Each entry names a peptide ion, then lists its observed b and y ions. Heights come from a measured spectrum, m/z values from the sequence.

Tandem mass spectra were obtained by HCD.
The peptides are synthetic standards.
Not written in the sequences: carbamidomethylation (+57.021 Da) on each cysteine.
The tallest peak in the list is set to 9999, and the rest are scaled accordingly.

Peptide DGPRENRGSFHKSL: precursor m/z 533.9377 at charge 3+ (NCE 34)
<110.0706, 2064> = imm. H,
<132.1019, 1525> = y_1,
<173.0557, 110> = b_2,
<219.1339, 5874> = y_2,
<347.2289, 2651> = y_3,
<413.2017, 635> = b_7++,
<426.2096, 254> = b_4,
<485.2285, 563> = b_9++,
<523.2805, 1302> = y_9++,
<555.2521, 1632> = b_5,
<558.7627, 2738> = b_10++,
<627.2921, 9999> = b_11++,
<691.3396, 7152> = b_12++,
<734.8557, 301> = b_13++

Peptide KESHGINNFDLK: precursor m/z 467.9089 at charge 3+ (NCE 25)
<147.1128, 2925> = y_1,
<241.6215, 911> = b_4++,
<258.1448, 342> = b_2,
<260.1969, 9682> = y_2,
<270.1323, 1077> = b_5++,
<326.6743, 1384> = b_6++,
<345.1768, 184> = b_3,
<375.2238, 539> = y_3,
<383.6957, 757> = b_7++,
<440.7172, 1248> = b_8++,
<460.7455, 149> = y_8++,
<482.2358, 1063> = b_4,
<514.2514, 666> = b_9++,
<522.2922, 1328> = y_4,
<529.2749, 588> = y_9++,
<539.2573, 1636> = b_5,
<571.7649, 9999> = b_10++,
<628.3069, 1774> = b_11++,
<636.3351, 1534> = y_5,
<637.3122, 2678> = y_11++,
<652.3413, 716> = b_6,
<750.3781, 4670> = y_6,
<766.3842, 373> = b_7,
<863.4622, 407> = y_7,
<880.4272, 227> = b_8,
<920.4836, 785> = y_8,
<1142.5225, 274> = b_10

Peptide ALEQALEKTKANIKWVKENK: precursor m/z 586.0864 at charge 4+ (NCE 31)
<147.1128, 740> = y_1,
<185.1284, 3984> = b_2,
<261.1557, 1555> = y_2,
<309.1845, 91> = y_5++,
<314.1711, 497> = b_3,
<390.1983, 453> = y_3,
<402.2242, 448> = y_6++,
<442.2296, 359> = b_4,
<466.2716, 301> = y_7++,
<513.2667, 242> = b_5,
<518.2933, 917> = y_4,
<522.8137, 154> = y_8++,
<529.6508, 248> = y_13+++,
<572.6649, 228> = y_14+++,
<579.8351, 132> = y_9++,
<610.3596, 813> = y_15+++,
<615.3537, 586> = y_10++,
<617.3617, 990> = y_5,
<626.3508, 109> = b_6,
<634.0387, 2290> = y_16+++,
<649.3591, 100> = b_12++,
<676.7249, 2778> = y_17+++,
<679.4012, 442> = y_11++,
<694.3966, 158> = b_18+++,
<705.9012, 96> = b_13++,
<719.7391, 9999> = y_18+++,
<729.9250, 818> = y_12++,
<732.4109, 128> = b_19+++,
<757.4338, 1676> = y_19+++,
<769.9487, 243> = b_14++,
<793.9725, 762> = y_13++,
<803.4410, 2091> = y_6,
<858.4938, 768> = y_14++,
<915.0358, 558> = y_15++,
<931.5359, 722> = y_7,
<950.5544, 1172> = y_16++

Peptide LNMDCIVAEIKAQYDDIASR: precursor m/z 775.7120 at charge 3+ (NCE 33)
<175.1190, 1439> = y_1,
<228.1343, 9999> = b_2,
<262.1510, 641> = y_2,
<333.1881, 1371> = y_3,
<359.1747, 446> = b_3,
<446.2722, 3205> = y_4,
<474.2017, 1004> = b_4,
<561.2991, 2519> = y_5,
<583.7936, 2934> = y_10++,
<634.2324, 720> = b_5,
<640.3357, 2009> = y_11++,
<676.3260, 1924> = y_6,
<704.8570, 1733> = y_12++,
<740.3755, 4763> = y_13++,
<789.9097, 6327> = y_14++,
<839.3893, 3352> = y_7,
<846.4518, 2356> = y_15++,
<926.4671, 3659> = y_16++,
<967.4479, 3488> = y_8,
<983.9806, 3139> = y_17++,
<1038.4851, 8979> = y_9,
<1049.5009, 4433> = y_18++,
<1106.5223, 2207> = y_19++,
<1166.5801, 4514> = y_10,
<1279.6641, 1948> = y_11,
<1408.7067, 1576> = y_12,
<1479.7438, 2185> = y_13,
<1578.8123, 1304> = y_14

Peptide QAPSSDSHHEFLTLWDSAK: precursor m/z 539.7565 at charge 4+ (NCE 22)
<147.1128, 352> = y_1,
<200.1030, 686> = b_2,
<303.6477, 1625> = y_5++,
<305.1819, 743> = y_3,
<360.1898, 1514> = y_6++,
<410.7136, 865> = y_7++,
<420.2089, 2212> = y_4,
<446.2021, 666> = b_12+++,
<479.8846, 1173> = b_13+++,
<606.2882, 9999> = y_5,
<612.2574, 1490> = b_11++,
<646.9587, 401> = b_17+++,
<652.9744, 3923> = y_17+++,
<668.7994, 1716> = b_12++,
<719.3723, 3401> = y_6,
<775.8654, 793> = b_14++,
<820.4199, 2180> = y_7,
<886.9156, 238> = y_15++

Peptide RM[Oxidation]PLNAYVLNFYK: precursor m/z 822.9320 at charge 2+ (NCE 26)
<147.1128, 3911> = y_1,
<304.1438, 809> = b_2,
<310.1761, 9218> = y_2,
<431.7156, 2422> = b_7++,
<457.2445, 4821> = y_3,
<481.2498, 6430> = b_8++,
<537.7919, 4321> = b_9++,
<571.2875, 4004> = y_4,
<594.8134, 5063> = b_10++,
<628.3235, 479> = b_5,
<668.3475, 9999> = b_11++,
<684.3715, 3681> = y_5,
<699.3607, 1783> = b_6,
<783.4399, 1892> = y_6,
<862.4240, 4594> = b_7,
<946.5033, 862> = y_7,
<961.4924, 7514> = b_8,
<1074.5764, 4379> = b_9,
<1131.5834, 368> = y_9,
<1188.6194, 4353> = b_10,
<1244.6674, 417> = y_10,
<1335.6877, 3857> = b_11,
<1341.7201, 467> = y_11,
<1488.7555, 396> = y_12,
<1498.7511, 1467> = b_12

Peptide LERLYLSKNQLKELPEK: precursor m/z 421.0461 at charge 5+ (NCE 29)
<147.1128, 5200> = y_1,
<187.1077, 2258> = y_3++,
<200.1212, 416> = b_3++,
<243.1339, 693> = b_2,
<243.6497, 105> = y_4++,
<256.6632, 218> = b_4++,
<276.1554, 1653> = y_2,
<308.1711, 81> = y_5++,
<338.1949, 455> = b_5++,
<366.8766, 97> = y_9+++,
<372.2185, 497> = y_6++,
<373.2082, 9999> = y_3,
<399.2350, 3352> = b_3,
<409.5750, 255> = y_10+++,
<428.7606, 397> = y_7++,
<438.2529, 265> = b_7++,
<438.5856, 2534> = y_11+++,
<476.2803, 2766> = y_12+++,
<486.2922, 1902> = y_4,
<496.2962, 766> = b_12+++,
<512.3191, 1752> = b_4,
<530.6348, 1535> = y_13+++,
<539.3104, 2695> = b_13+++,
<549.8113, 1665> = y_9++,
<559.3218, 374> = b_9++,
<568.3295, 377> = y_14+++,
<577.0051, 591> = b_14+++,
<609.3560, 916> = b_15+++,
<613.8588, 1323> = y_10++,
<615.3348, 2519> = y_5,
<623.3511, 980> = b_10++,
<657.3748, 4440> = y_11++,
<675.3824, 3086> = b_5,
<679.8932, 360> = b_11++,
<713.9169, 510> = y_12++,
<743.4298, 1273> = y_6,
<743.9407, 400> = b_12++,
<788.4665, 521> = b_6,
<808.4620, 669> = b_13++,
<856.5139, 344> = y_7,
<875.4985, 388> = b_7,
<1003.5935, 147> = b_8,
<1098.6154, 265> = y_9

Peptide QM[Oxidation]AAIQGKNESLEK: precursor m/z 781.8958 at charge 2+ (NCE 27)
<147.1128, 2090> = y_1,
<276.1013, 3850> = b_2,
<276.1554, 4170> = y_2,
<347.1384, 1273> = b_3,
<389.2395, 649> = y_3,
<418.1755, 2829> = b_4,
<476.2715, 2895> = y_4,
<516.7697, 708> = y_9++,
<531.2595, 2585> = b_5,
<544.2637, 623> = b_10++,
<573.3117, 1178> = y_10++,
<605.3141, 1151> = y_5,
<608.8303, 875> = y_11++,
<644.3488, 3022> = y_12++,
<659.3181, 1349> = b_6,
<708.8430, 1317> = b_13++,
<717.8665, 2125> = y_13++,
<719.3570, 3613> = y_6,
<847.4520, 1226> = y_7,
<904.4734, 8930> = y_8,
<1032.5320, 9999> = y_9,
<1087.5200, 1326> = b_10,
<1145.6161, 5805> = y_10,
<1216.6532, 3691> = y_11,
<1287.6903, 7323> = y_12,
<1416.6787, 795> = b_13

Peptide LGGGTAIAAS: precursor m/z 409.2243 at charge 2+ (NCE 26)
<106.0499, 8290> = y_1,
<171.1128, 2519> = b_2,
<177.0870, 9999> = y_2,
<228.1343, 519> = b_3,
<248.1241, 1872> = y_3,
<361.2082, 738> = y_4,
<457.2405, 3193> = b_6,
<570.3246, 6113> = b_7,
<641.3617, 1742> = b_8,
<712.3988, 518> = b_9

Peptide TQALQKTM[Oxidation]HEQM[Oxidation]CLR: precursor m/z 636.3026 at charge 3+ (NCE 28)
<175.1190, 318> = y_1,
<230.1135, 5312> = b_2,
<301.1506, 2929> = b_3,
<414.2347, 387> = b_4,
<495.2182, 470> = y_7++,
<528.2687, 278> = b_9++,
<592.7900, 541> = b_10++,
<595.2690, 383> = y_4,
<683.3073, 1522> = y_10++,
<723.3276, 717> = y_5,
<747.3365, 1581> = y_11++,
<803.8785, 2641> = y_12++,
<839.3971, 9999> = y_13++,
<852.3702, 732> = y_6,
<918.4713, 260> = b_8,
<989.4291, 326> = y_7

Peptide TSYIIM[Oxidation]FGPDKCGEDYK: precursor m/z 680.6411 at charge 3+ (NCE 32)
<147.1128, 2986> = y_1,
<189.0870, 5961> = b_2,
<310.1761, 9999> = y_2,
<352.1503, 2612> = b_3,
<425.2031, 901> = y_3,
<584.7506, 1025> = y_10++,
<611.2672, 727> = y_5,
<658.2848, 3847> = y_11++,
<731.8025, 4506> = y_12++,
<771.2978, 1727> = y_6,
<788.3445, 8817> = y_13++,
<844.8866, 4445> = y_14++,
<899.3928, 2110> = y_7,
<926.4182, 3840> = y_15++,
<969.9343, 875> = y_16++,
<1111.4724, 1916> = y_9,
<1168.4939, 4621> = y_10,
<1315.5624, 2627> = y_11

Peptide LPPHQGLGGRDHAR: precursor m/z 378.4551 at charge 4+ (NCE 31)
<175.1190, 2114> = y_1,
<211.1441, 532> = b_2,
<246.1561, 330> = y_2,
<356.1859, 85> = y_6++,
<356.1882, 85> = y_10+++,
<383.2150, 3767> = y_3,
<384.6966, 2600> = y_7++,
<401.8745, 9032> = y_11+++,
<434.2254, 5253> = y_12+++,
<441.2386, 763> = y_8++,
<466.5764, 3152> = y_13+++,
<469.7494, 5351> = y_9++,
<498.2419, 398> = y_4,
<533.7787, 9999> = y_10++,
<602.3081, 5580> = y_11++,
<650.8345, 4189> = y_12++,
<938.4915, 92> = y_9

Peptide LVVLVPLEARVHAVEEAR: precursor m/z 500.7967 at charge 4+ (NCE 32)
<175.1190, 255> = y_1,
<213.1598, 4299> = b_2,
<246.1561, 334> = y_2,
<312.2282, 781> = b_3,
<375.1987, 133> = y_3,
<379.8756, 33> = y_10+++,
<406.2065, 43> = y_7++,
<422.8898, 23> = y_11+++,
<425.3122, 91> = b_4,
<460.5845, 55> = y_12+++,
<492.9354, 5229> = y_13+++,
<504.2412, 229> = y_4,
<525.9583, 764> = y_14+++,
<533.7913, 66> = y_9++,
<563.6530, 49> = y_15+++,
<569.3098, 767> = y_10++,
<603.3097, 195> = y_5,
<633.8311, 1459> = y_11++,
<674.3468, 237> = y_6,
<690.3731, 1351> = y_12++,
<738.8995, 9999> = y_13++,
<788.4337, 1531> = y_14++,
<811.4057, 68> = y_7,
<844.9758, 568> = y_15++,
<894.5099, 36> = y_16++,
<910.4741, 64> = y_8

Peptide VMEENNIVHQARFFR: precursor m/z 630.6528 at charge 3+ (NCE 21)
<231.1162, 1578> = b_2,
<360.1588, 261> = b_3,
<481.2594, 206> = y_7++,
<530.7936, 293> = y_8++,
<644.3571, 278> = y_10++,
<701.3785, 1390> = y_11++,
<765.8998, 1608> = y_12++,
<830.4211, 9999> = y_13++,
<895.9414, 1908> = y_14++